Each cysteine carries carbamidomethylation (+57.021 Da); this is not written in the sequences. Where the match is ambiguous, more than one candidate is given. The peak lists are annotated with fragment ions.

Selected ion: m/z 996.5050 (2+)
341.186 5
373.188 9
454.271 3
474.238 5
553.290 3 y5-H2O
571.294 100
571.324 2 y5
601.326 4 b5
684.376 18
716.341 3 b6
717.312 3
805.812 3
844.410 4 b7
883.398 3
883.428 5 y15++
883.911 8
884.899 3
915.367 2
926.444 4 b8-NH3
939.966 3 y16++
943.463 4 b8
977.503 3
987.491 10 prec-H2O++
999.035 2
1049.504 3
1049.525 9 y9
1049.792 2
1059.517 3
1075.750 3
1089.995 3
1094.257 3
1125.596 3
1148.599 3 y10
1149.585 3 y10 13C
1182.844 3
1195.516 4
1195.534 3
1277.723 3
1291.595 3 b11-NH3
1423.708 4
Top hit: ILNLM(+15.99)DQVDSYIPTPTR
Match confidence: 0.90
Elemental formula: C87H142N22O29S | Calculated monoisotopic mass: 1991.0034 Da | Matched intensity: 22% | Measured neutral mass: 1990.995 Da | Order taken from the database: N3-M5, D9-I12, P13-R17

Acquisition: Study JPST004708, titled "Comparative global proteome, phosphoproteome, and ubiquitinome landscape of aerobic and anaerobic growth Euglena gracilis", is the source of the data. Derived from Euglena gracilis. Sample details: strain: NIES-48; material: cells; treatment: anaerobic (sealed, dark, no shaking, 2 days); medium: nitrogen-free modified Cramer-Myers medium pH 3.5; extract: K-epsilon-GG ubiquitin remnant peptide enrichment; method: timsTOF HT, 60 min gradient, DDA. The proteins were cleaved with trypsin.